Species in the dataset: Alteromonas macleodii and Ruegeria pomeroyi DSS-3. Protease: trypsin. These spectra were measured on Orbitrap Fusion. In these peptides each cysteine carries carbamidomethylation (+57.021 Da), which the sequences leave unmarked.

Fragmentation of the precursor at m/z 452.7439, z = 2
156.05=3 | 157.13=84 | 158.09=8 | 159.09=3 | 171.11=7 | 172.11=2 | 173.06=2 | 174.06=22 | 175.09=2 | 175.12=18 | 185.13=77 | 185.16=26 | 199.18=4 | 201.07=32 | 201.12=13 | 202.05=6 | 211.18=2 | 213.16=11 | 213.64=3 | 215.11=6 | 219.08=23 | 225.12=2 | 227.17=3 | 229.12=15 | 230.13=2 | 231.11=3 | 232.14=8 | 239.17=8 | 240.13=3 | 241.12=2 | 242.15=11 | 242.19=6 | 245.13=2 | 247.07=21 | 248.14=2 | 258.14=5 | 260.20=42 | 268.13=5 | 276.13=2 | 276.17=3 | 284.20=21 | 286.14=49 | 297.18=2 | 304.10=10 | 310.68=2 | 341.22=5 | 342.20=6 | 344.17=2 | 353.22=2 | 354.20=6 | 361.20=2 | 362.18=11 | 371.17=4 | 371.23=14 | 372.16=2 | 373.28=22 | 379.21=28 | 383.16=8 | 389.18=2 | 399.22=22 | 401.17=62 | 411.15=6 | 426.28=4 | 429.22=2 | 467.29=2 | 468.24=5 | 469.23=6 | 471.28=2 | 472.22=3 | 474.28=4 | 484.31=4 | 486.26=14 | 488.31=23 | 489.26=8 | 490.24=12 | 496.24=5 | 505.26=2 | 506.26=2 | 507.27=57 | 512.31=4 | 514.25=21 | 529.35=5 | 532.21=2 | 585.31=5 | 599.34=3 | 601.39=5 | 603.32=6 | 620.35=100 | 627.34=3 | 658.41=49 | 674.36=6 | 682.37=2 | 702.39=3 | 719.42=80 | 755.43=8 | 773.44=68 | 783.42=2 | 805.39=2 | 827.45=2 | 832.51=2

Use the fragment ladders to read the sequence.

A neutral mass of 903.473 Da follows from the precursor at m/z 452.7439 with charge 2+.

The y ladder begins at 19.018 (water plus a proton) and is read from the C-terminus:
y2 260.20: +241.18 = a gap (could be K + L/I, in either order)
y3 373.28: +113.08 = L/I
y4 488.31: +115.03 = D
y5 601.39: +113.08 = L/I
y6 658.41: +57.02 = G
y7 773.44: +115.03 = D
Spacing between the final y ion and MH+: 131.04 = M

b series from the N-terminal end, starting value H+ (1.007):
b2 247.07: +246.06 = a gap (could be D + M, in either order)
b3 304.10: +57.03 = G
b5 532.21: +228.11 = a gap (could be D + L/I, or E + V, or M + P, in either order)
Delta (MH+ - H2O - last b): 354.26 = an unresolved gap

Result: MDGLDL<gap 241.18>, incomplete where a mass is shown. L = Leu or Ile.

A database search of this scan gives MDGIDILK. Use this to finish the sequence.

241.18 = LK (calculated 241.179)
Total: 903.474 Da calculated, 903.473 Da from the precursor.

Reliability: 0.99
Annotation:
- 219.08: a2
- 242.19: y2-H2O
- 247.07: b2
- 260.20: y2
- 286.14: int. DGI
- 304.10: b3
- 342.20: int. IDI
- 373.28: y3
- 399.22: int. GIDI
- 401.17: int. DGID
- 488.31: y4
- 532.21: b5
- 601.39: y5
- 658.41: y6
- 755.43: y7-H2O
- 773.44: y7
Likely also present: ALVLQFGR/2 at m/z 452.27, with y1 175.12, b2 185.13, y2 232.14, b3 284.20, y3 379.21, y4 507.27, y5 620.35, y6 719.42, y7 832.51